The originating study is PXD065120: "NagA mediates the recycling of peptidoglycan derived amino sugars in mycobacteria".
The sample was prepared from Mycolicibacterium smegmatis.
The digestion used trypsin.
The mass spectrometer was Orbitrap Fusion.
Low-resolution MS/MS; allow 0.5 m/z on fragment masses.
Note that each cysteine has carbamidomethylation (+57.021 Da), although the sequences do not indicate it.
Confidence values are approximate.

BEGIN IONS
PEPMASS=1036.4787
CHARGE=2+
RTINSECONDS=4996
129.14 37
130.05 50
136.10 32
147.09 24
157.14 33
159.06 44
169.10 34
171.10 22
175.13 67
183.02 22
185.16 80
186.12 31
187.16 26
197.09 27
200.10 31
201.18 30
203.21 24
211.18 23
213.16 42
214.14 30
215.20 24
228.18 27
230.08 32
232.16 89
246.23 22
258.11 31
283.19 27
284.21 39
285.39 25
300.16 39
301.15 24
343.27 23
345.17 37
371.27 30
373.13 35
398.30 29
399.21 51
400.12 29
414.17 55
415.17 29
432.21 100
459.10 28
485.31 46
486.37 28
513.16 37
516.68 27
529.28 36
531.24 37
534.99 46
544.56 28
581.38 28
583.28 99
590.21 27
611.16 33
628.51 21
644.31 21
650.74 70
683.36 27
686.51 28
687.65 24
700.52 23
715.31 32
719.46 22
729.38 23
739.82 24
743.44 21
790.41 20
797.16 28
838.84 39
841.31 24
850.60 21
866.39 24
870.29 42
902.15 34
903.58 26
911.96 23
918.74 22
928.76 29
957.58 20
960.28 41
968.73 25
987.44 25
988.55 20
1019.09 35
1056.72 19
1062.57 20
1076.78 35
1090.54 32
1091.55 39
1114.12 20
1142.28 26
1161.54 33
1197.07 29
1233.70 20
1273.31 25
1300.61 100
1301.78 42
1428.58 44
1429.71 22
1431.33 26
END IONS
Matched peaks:
b4: 432.21
y11: 1300.61
y5: 583.28
y2: 232.16
y11(2+): 650.74
y1: 175.13
b4-H2O: 414.17
y13: 1428.58
y11 M+1: 1301.78
b5-H2O: 513.16
b5: 531.24
b3: 345.17
y1-H2O: 157.14
y13(2+): 715.31
b2: 230.08
y12(2+): 686.51
b7-H2O: 683.36
y13 M+1: 1429.71
b6: 644.31
Interpretation: NDDSVLGAPFQMVDHVDGR
Confidence: 0.99
Molecular formula: C87H134N26O31S
Monoisotopic mass: 2070.9429 Da
Mass error: -0.0 ppm
Share of listed intensity explained: 29%
Bonds covered: 10 of 18
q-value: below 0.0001
Protein: Acyl-CoA dehydrogenase FadE36 (fadE36, I7FMQ8)
Protein positions: 92-110
Taxon: Mycolicibacterium smegmatis